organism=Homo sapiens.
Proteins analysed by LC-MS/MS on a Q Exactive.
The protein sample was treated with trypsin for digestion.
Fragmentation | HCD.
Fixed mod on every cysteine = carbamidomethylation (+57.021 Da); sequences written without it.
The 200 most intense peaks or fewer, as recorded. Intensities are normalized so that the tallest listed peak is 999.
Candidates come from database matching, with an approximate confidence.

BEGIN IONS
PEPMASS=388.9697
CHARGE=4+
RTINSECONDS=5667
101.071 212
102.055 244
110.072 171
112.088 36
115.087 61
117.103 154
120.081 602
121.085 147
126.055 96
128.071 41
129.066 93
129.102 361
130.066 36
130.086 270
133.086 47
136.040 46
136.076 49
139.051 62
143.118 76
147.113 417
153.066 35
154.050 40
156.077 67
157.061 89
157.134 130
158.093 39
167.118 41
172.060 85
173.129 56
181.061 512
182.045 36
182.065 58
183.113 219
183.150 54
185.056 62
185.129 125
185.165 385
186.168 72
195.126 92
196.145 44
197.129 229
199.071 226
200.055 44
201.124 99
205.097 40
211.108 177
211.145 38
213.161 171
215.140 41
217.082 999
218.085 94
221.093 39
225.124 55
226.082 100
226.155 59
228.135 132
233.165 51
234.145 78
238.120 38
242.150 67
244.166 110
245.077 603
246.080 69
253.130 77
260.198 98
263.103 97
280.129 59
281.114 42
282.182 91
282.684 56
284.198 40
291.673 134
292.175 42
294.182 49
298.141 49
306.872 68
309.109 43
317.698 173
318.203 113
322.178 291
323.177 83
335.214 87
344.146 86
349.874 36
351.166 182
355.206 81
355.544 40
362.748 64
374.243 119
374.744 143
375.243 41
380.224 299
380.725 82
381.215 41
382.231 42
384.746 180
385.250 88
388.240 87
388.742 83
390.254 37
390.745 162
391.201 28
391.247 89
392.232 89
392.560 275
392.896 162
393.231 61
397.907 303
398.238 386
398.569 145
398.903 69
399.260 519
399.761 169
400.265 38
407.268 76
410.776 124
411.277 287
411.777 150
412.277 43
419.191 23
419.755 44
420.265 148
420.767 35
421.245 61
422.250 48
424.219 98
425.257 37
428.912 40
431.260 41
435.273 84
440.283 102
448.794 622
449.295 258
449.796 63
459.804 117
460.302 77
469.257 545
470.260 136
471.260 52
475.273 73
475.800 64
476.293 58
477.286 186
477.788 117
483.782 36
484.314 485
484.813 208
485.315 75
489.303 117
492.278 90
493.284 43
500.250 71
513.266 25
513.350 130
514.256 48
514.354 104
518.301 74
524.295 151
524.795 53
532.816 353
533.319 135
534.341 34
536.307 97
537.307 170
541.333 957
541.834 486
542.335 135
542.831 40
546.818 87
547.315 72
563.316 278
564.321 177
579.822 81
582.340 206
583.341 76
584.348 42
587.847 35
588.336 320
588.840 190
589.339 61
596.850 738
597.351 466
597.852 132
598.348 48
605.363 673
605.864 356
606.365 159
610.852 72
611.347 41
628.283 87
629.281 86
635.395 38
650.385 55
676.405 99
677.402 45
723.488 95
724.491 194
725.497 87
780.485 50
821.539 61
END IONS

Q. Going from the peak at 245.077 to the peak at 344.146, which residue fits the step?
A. Gap: 99.069 | Match: valine (V) | Residue mass: 99.068

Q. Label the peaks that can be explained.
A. a2+ (217.08); y9++ (541.33); y10-NH3++ (596.85); y10++ (605.36); y7++ (448.79); b2+ (245.08); y6++ (399.26); y9++ iso1 (541.83); y8++ (484.31); y10-NH3++ iso1 (597.35); y1+ (147.11); y1-H2O+ (129.10); y10++ iso1 (605.86); y9-NH3++ (532.82); y1-NH3+ (130.09); y7++ iso1 (449.30); imm(E) (102.06); imm(Q) (101.07); y8++ iso1 (484.81); y6++ iso1 (399.76); y6-NH3++ (390.75); y10++ iso2 (606.37); y9-NH3++ iso1 (533.32); y9++ iso2 (542.34); y10-NH3++ iso2 (597.85); y4+ (513.35); y2+ (244.17); y7-NH3++ (440.28); a2+ iso1 (218.09); y6-NH3++ iso1 (391.25); b3+ (344.15); y8++ iso2 (485.32); b2+ iso1 (246.08); y8-NH3++ (475.80); y7++ iso2 (449.80); y2-H2O+ (226.16); y6-NH3+ (780.49); y10-NH3++ iso3 (598.35); y6++ iso2 (400.27); imm(R-NH3) (112.09)

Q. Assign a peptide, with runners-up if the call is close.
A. DEVQNAVQRLRPK
Certainty: 0.99

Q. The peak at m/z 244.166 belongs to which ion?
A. Peak m/z 244.166 -> y2+: the last 2 residues (PK), charge 1+.

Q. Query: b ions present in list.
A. b2 and b3.

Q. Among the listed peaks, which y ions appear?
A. y1, y2, y4, y6, y7, y8, y9 and y10.

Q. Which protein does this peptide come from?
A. Collagen alpha-3(VI) chain (COL6A3, P12111), residues 1293 to 1305.